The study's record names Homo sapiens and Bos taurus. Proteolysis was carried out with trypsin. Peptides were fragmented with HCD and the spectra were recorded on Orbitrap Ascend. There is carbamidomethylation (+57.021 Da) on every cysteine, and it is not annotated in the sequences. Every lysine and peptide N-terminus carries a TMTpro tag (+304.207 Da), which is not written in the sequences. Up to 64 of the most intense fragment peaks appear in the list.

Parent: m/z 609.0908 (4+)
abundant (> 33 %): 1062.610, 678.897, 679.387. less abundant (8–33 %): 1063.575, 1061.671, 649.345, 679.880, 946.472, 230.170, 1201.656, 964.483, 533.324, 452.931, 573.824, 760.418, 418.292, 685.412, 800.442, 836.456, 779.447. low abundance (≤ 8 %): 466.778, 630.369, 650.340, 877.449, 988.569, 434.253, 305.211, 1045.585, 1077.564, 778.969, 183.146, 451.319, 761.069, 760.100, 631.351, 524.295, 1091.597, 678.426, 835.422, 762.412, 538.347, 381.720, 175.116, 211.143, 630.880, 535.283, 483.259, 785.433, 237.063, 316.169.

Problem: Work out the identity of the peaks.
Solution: y1 = 175.116; y5²⁺ = 466.778; y6²⁺ = 524.295; y7²⁺ = 573.824; y8²⁺ = 630.369; y9²⁺ = 678.897; y9³⁺ = 452.931; y12²⁺ = 836.456; b1 = 434.253; b3 = 649.345; b4 = 762.412; b5 = 877.449; b6 = 964.483; b7 = 1077.564; b6-H2O = 946.472; cleaved tag = 305.211

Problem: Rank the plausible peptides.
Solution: ETNLDSLPLVDTHSKR
Estimated probability: 0.99